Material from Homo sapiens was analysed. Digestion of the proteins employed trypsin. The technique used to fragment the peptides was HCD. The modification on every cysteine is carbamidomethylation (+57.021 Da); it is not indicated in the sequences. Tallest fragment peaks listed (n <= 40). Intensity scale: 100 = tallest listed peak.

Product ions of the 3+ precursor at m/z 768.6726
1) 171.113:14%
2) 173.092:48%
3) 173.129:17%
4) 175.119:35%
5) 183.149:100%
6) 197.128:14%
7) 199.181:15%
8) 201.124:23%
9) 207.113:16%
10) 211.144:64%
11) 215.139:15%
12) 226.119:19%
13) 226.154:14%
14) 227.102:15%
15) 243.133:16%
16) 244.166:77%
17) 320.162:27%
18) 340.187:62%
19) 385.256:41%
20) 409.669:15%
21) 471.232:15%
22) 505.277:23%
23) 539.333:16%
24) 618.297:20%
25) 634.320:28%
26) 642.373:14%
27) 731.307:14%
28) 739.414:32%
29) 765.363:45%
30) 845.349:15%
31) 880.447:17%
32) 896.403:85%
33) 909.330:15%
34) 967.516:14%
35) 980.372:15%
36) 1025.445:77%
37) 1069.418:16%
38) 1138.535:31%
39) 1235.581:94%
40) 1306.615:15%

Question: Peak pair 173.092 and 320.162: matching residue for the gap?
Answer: They sit 147.070 apart, and that matches phenylalanine (F) (residue mass 147.068).

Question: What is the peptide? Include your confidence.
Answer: {"TAFASSDCSAAPLEMMENFPK": "99%"}

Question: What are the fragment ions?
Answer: 173.09 b2 | 183.15 int(PL-CO) | 211.14 int(PL) | 215.14 int(LE-CO) | 226.15 y2-H2O | 243.13 int(LE) | 244.17 y2 | 320.16 b3 | 340.19 int(PLE) | 471.23 int(PLEM) | 505.28 y4 | 618.30 y10 2+ | 634.32 y5 | 731.31 int(PLEMME) | 765.36 y6 | 896.40 y7 | 980.37 b10-H2O | 1025.45 y8 | 1069.42 b11 | 1138.54 y9 | 1235.58 y10 | 1306.62 y11

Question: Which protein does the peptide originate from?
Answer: Protein diaphanous homolog 3 (DIAPH3, Q9NSV4), residues 95 to 115.

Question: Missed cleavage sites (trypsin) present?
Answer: No missed cleavages.